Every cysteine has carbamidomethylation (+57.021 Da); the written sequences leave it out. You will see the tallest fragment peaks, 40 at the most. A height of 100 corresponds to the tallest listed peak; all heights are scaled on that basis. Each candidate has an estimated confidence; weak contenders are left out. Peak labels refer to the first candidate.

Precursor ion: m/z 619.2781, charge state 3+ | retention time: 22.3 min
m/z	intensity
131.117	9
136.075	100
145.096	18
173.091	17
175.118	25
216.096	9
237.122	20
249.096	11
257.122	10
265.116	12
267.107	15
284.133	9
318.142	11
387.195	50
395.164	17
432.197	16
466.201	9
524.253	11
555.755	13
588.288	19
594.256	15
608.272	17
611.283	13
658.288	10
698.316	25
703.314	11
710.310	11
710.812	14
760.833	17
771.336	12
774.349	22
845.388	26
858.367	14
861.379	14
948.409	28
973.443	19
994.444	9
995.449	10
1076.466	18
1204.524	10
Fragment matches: immonium Y = 136.075 | y3+ = 387.195 | y8+ = 948.409 | y6+ = 698.316 | y1+ = 175.118 | TY-CO internal = 237.122 | a2+ = 145.096 | y9+ = 1076.466 | y13++ = 760.833 | b2+ = 173.091 | y5-NH3+ = 594.256 | y12++ M+1 = 710.812 | y7+ = 861.379 | y5+ = 611.283 | TY internal = 265.116 | y12++ = 710.310 | b3-H2O+ = 318.142 | y4+ = 524.253 | QQ internal = 257.122 | y10+ = 1204.524 | SQ internal = 216.096
Suggested sequence: ATYTSQQQSYSSHPDR
Certainty: 0.99
Modifications: none
Theoretical neutral mass: 1854.8133 Da
Precursor error: -0.4 ppm
Matched intensity: 63%
Precursor neutral mass: 1854.812 Da

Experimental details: The sample was sourced from Sparus aurata. Sample details: material: skin mucus; treatment: hypoxia. Digestion enzyme: trypsin. The instrument in this experiment was Q Exactive.